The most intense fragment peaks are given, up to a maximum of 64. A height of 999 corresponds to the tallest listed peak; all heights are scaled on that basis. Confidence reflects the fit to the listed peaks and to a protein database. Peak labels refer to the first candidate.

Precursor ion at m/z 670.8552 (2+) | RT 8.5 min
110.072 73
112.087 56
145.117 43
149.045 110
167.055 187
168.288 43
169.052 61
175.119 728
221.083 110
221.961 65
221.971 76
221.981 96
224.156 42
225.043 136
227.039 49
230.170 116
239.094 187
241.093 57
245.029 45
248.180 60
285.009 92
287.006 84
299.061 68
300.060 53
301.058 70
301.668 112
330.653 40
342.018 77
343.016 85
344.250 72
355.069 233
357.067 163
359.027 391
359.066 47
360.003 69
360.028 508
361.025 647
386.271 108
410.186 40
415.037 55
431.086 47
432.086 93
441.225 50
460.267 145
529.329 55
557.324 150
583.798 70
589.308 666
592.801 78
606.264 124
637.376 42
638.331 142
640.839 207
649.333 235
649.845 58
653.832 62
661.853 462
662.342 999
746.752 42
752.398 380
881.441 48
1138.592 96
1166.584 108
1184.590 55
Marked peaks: 110.072 = imm(H); 112.087 = imm(R-NH3); 175.119 = y1+; 230.170 = tag ion; 386.271 = b1+; 441.225 = b5++; 460.267 = y3+; 583.798 = b7++; 589.308 = y4+; 637.376 = b3+; 661.853 = parent-H2O++; 662.342 = parent-NH3++; 752.398 = b4+; 881.441 = b5+; 1138.592 = a7+; 1166.584 = b7+
Best candidate: [+229.1629]-RNHDEWVR (85%)
Elemental formula: C55[13C]4H90N19[15N]O16; Theoretical neutral mass: 1339.6948 Da; Error: +0.8 ppm; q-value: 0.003; Source protein: FAD-binding protein (DQK91_10490, A0A6P1ZFW2); Protein positions: 387-394; Taxon: Oceanidesulfovibrio marinus; Residues whose order the peaks leave open: N2-H3, W6-V7

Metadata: The sample material stems from Oceanidesulfovibrio marinus. Recorded for this sample: run type: fraction series; strain: CS1; material: cells. Protein cleavage by trypsin. Note that the data were acquired on Q Exactive Plus with HCD fragmentation.